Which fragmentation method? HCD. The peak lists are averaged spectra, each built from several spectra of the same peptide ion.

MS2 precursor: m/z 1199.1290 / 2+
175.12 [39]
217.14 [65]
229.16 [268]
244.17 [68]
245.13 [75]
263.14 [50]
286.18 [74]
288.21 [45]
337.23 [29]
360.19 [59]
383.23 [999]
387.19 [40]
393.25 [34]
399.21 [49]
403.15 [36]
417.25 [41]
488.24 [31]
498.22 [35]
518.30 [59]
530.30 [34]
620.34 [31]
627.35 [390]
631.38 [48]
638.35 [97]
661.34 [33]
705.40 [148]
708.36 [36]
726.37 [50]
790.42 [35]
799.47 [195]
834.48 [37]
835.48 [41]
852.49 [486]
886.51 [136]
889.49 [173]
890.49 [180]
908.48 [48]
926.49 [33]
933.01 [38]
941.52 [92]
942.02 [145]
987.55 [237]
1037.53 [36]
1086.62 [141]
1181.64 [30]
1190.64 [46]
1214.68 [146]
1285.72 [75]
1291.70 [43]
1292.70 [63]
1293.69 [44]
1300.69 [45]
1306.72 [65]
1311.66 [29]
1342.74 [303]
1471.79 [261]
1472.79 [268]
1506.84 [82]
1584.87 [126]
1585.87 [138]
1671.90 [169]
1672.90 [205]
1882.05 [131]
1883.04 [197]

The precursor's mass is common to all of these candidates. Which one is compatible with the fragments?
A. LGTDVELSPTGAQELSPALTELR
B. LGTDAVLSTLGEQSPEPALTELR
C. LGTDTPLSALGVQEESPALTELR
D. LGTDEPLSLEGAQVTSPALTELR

It's D: LGTDEPLSLEGAQVTSPALTELR.

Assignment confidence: near certain
Fragment matches: 175.12 -> y1; 288.21 -> y2; 417.25 -> y3; 518.30 -> y4; 631.38 -> y5; 799.47 -> y7; 886.51 -> y8; 987.55 -> y9; 1086.62 -> y10; 1214.68 -> y11; 1285.72 -> y12; 1342.74 -> y13; 1471.79 -> y14; 1584.87 -> y15; 1671.90 -> y16; 1882.05 -> y18; 941.52 -> y18^2+; 387.19 -> b4; 726.37 -> b7; 926.49 -> b9; 1311.66 -> b13; 933.01 -> y18-NH3^2+; 498.22 -> b5-H2O; 708.36 -> b7-H2O; 908.48 -> b9-H2O; 1037.53 -> b10-H2O; 244.17 -> a3; 286.18 -> internal ALT; 383.23 -> internal PALT; 403.15 -> internal GTDE; 942.02 -> y18^2+ isotope; 1472.79 -> y14 isotope; 1585.87 -> y15 isotope; 1672.90 -> y16 isotope; 1883.04 -> y18 isotope